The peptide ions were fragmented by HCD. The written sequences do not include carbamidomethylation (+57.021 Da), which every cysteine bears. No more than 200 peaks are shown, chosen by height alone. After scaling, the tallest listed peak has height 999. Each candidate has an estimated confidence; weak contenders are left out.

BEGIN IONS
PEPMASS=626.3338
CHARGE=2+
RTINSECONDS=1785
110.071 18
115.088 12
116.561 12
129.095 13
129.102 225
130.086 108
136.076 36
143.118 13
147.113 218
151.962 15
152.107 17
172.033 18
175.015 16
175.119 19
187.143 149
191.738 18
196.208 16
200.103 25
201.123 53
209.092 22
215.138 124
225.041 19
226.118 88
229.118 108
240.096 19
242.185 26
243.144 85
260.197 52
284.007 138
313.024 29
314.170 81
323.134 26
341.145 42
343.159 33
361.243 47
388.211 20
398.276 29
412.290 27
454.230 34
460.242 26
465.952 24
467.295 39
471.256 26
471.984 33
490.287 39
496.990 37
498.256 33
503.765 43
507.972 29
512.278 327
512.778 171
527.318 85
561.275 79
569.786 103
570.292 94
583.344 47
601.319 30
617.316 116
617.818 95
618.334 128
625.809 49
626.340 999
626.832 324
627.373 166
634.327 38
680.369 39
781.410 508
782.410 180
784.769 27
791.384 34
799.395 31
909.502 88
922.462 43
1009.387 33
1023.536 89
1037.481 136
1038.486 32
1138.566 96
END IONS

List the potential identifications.
LDNKYQETLK - high, 99%

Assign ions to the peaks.
129.10: y1-H2O+, 130.09: y1-NH3+, 136.08: immonium Y, 147.11: y1+, 187.14: internal TL-CO, 201.12: a2+, 215.14: internal TL, 229.12: b2+, 242.19: y2-H2O+, 243.14: internal NK, 260.20: y2+, 343.16: b3+, 361.24: y3+, 454.23: b4-NH3+, 471.26: b4+, 490.29: y4+, 503.77: y8-NH3++, 512.28: y8++, 512.78: y8++ isotope, 561.28: y9-NH3++, 569.79: y9++, 570.29: y9++ isotope, 601.32: y5-NH3+, 617.32: precursor-H2O++, 617.82: precursor-H2O++ isotope, 618.33: y5+, 634.33: b5+, 781.41: y6+, 782.41: y6+ isotope, 909.50: y7+, 1023.54: y8+, 1138.57: y9+

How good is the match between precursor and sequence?
Theoretical m/z 626.3326; mass error +1.9 ppm.

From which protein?
Inhibitor of growth protein 2 (ING2, Q9H160), residues 52 to 61.

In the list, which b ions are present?
b2, b3, b4 and b5.